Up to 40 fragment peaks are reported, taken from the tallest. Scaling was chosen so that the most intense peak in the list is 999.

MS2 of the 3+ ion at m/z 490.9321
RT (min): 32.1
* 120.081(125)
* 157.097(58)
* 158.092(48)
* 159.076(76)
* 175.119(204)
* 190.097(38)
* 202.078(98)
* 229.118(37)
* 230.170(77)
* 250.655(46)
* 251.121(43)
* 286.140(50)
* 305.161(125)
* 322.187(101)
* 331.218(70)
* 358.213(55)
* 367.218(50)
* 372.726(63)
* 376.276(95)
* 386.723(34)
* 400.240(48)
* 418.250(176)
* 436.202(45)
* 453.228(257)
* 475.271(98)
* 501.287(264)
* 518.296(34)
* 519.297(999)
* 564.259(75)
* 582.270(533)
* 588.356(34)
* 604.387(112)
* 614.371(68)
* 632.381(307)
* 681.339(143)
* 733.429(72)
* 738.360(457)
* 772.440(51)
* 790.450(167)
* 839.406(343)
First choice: [+229.1629]-TSTITGVEMFR
Probability correct: 99%
Could also be: none
Calculated monoisotopic mass: 1469.7751 Da
Precursor error: -0.4 ppm
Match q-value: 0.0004
Order taken from the database: none
Fragment ions:
  175.119 y(1) +R
  322.187 y(2) +F
  453.228 y(3) +M
  582.270 y(4) +E
  681.339 y(5) +V
  738.360 y(6) +G
  839.406 y(7) +T
  331.218 b(1) +[+229.1629]-T
  418.250 b(2) +S
  519.297 b(3) +T
  632.381 b(4) +I
  733.429 b(5) +T
  790.450 b(6) +G
  158.092 y(1)-NH3
  305.161 y(2)-NH3
  436.202 y(3)-NH3
  564.259 y(4)-H2O
  400.240 b(2)-H2O
  501.287 b(3)-H2O
  614.371 b(4)-H2O
  772.440 b(6)-H2O
  604.387 a(4)
  157.097 int. GV
  159.076 int. TG
  229.118 int. VE
  286.140 int. GVE
  120.081 imm. F
  230.170 cleaved tag

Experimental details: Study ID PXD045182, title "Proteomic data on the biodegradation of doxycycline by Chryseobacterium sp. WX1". Organism of origin: Chryseobacterium sp. P567. Sample conditions: strain: WX1; material: cells; time: 24 h; medium: doxycycline degradation medium. The enzyme used for digestion was trypsin. The instrument was Orbitrap Exploris 480, and the fragmentation method was HCD.